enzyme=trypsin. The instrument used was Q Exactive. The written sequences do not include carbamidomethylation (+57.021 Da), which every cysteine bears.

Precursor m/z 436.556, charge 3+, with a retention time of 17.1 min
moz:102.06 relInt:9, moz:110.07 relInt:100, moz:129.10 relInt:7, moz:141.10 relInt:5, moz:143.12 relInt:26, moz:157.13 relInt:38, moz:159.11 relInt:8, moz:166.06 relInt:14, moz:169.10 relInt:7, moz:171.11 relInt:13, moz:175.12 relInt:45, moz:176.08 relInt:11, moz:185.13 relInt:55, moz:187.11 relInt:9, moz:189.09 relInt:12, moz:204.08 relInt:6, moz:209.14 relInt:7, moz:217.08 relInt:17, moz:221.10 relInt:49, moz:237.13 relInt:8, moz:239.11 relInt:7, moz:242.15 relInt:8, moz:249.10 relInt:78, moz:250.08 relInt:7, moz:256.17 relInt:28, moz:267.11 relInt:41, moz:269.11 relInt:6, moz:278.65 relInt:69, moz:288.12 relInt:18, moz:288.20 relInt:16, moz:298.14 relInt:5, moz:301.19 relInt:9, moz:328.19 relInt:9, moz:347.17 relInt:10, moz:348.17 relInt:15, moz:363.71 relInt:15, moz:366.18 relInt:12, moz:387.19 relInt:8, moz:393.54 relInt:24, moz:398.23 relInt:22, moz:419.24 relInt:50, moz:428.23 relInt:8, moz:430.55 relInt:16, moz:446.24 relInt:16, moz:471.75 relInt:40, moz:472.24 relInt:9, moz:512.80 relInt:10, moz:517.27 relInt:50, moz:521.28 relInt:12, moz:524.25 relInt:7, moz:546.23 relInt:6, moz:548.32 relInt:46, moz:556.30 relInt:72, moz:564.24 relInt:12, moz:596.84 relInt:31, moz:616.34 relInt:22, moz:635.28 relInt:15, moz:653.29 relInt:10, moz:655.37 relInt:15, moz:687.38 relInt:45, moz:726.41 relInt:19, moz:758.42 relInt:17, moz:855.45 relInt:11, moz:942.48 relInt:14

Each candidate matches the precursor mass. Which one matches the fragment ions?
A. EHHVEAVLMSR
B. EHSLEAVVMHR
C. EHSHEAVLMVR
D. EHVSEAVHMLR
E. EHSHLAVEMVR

The answer is EHVSEAVHMLR, option D.

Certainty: 99%
Annotation:
* 102.06 = a1
* 110.07 = immonium H
* 143.12 = AV-CO internal
* 159.11 = VS-CO internal
* 169.10 = VS-H2O internal
* 171.11 = AV internal
* 175.12 = y1
* 187.11 = VS internal
* 189.09 = SE-CO internal
* 209.14 = HV-CO internal
* 217.08 = SE internal
* 237.13 = HV internal
* 239.11 = a2
* 249.10 = b2-H2O
* 267.11 = b2
* 269.11 = HM internal
* 278.65 = y4^2
* 288.12 = SEA internal
* 288.20 = y2
* 328.19 = y5^2
* 348.17 = b3-H2O
* 363.71 = y6^2
* 366.18 = b3
* 387.19 = VSEA internal
* 393.54 = y10^3
* 419.24 = y3
* 428.23 = y7^2
* 430.55 = parent-H2O^3
* 471.75 = y8^2
* 521.28 = y9^2
* 556.30 = y4
* 564.24 = b5-H2O
* 635.28 = b6-H2O
* 653.29 = b6
* 655.37 = y5
* 726.41 = y6
* 855.45 = y7
* 942.48 = y8